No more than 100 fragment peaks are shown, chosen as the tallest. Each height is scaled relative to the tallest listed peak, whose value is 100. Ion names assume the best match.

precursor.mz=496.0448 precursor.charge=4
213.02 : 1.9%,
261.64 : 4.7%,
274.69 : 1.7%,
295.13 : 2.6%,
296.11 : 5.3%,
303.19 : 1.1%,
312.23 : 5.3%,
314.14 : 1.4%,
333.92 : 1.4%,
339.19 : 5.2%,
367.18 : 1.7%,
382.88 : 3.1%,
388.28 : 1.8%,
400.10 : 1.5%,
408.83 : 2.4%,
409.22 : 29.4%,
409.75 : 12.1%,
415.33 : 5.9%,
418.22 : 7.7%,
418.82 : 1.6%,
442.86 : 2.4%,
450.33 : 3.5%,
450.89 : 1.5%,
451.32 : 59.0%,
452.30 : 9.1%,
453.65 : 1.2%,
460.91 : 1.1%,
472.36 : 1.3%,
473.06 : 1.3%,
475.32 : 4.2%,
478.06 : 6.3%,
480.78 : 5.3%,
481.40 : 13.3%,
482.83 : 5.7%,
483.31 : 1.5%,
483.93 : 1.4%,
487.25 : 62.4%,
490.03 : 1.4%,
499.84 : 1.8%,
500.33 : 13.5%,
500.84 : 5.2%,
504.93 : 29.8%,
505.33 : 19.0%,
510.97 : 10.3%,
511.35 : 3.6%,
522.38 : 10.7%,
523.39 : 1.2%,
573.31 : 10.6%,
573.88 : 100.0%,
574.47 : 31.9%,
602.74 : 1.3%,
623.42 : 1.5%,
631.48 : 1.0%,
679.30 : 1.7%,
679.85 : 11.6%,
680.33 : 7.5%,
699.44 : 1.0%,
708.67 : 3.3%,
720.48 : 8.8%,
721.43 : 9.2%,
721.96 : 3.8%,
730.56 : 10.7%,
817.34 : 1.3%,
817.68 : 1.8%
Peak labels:
ion	m/z
y1	451.32
y2	522.38
y3(2+)	312.23
y5(2+)	418.22
y8(3+)	510.97
b2(2+)	442.86
b3(2+)	500.33
b4(2+)	573.88
b6(2+)	679.85
b7(2+)	730.56
y2-NH3	505.33
y4-H2O	720.48
y5-H2O(2+)	409.22
y6-H2O(2+)	482.83
b7-H2O(2+) or y4-NH3	721.43
y2+i	523.39
Top hit: [TMTpro]-FK[TMTpro]DFPDTAK[TMTpro]
Estimated confidence: near certain
Lower-ranked matches: nothing close
Mass error: -0.1 ppm | Explained intensity: 52% | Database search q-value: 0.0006 | From protein: Glutathione hydrolase proenzyme (KY5_6696, A0A291QJS0) | Position in protein: 181-189 | Observed mass: 1980.150 Da | Residues the ladder does not order: P5-D6

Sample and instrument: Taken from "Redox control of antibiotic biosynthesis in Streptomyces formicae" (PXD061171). Sample from Streptomyces formicae. Conditions of this sample: material: whole-cell biomass; medium: SFM agar; time: 5 days growth. Protease for the digest: trypsin. Peptides were fragmented with CID and the spectra were recorded on Orbitrap Eclipse. Fragment m/z values are accurate only to about 0.5.